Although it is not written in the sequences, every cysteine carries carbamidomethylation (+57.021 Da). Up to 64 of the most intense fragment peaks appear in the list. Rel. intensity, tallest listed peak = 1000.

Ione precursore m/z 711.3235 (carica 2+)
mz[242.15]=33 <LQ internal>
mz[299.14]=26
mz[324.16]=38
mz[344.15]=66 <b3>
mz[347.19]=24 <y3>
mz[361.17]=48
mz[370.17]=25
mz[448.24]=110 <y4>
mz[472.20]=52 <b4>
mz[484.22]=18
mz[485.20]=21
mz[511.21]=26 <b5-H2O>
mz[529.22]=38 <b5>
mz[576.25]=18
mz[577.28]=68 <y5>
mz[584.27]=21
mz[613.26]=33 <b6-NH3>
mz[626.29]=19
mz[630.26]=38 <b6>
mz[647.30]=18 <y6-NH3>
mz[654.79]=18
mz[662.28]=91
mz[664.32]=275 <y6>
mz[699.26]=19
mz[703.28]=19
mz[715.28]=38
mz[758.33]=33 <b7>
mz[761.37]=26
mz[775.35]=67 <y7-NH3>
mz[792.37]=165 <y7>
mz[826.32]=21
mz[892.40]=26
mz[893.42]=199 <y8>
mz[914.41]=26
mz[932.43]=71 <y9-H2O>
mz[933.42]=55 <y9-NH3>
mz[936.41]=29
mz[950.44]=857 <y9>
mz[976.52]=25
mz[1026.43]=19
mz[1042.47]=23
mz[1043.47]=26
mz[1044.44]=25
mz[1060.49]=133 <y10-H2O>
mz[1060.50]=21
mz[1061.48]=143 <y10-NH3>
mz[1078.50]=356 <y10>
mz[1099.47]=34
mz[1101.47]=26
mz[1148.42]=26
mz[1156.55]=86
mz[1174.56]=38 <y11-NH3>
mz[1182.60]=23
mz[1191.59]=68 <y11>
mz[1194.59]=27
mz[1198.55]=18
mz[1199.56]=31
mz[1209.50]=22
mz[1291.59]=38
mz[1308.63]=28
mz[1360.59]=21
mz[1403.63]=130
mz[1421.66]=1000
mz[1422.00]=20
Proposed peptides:
* DDLQGTQSETEAK (confidence 0.99)
Mass error: +0.5 ppm
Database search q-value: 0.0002
From protein: Sarcolemmal membrane-associated protein (Slmap, Q3URD3)
Protein's organism: Mus musculus

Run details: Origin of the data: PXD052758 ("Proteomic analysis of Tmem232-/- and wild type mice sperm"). The sample is from Mus musculus. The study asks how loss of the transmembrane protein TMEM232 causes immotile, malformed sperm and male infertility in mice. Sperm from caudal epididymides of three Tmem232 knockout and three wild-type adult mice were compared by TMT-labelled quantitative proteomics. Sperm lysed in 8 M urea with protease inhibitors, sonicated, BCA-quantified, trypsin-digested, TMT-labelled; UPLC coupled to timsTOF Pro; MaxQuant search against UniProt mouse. Sample conditions: material: sperm from caudal epididymis; time: 8 weeks old; multiplexed genotypes: Tmem232 knockout and wild type. Protein digestion was performed with trypsin. Source instrument: timsTOF Pro. These are deconvoluted peaks, so an ion of higher charge, the precursor included, can appear at its 1+ m/z.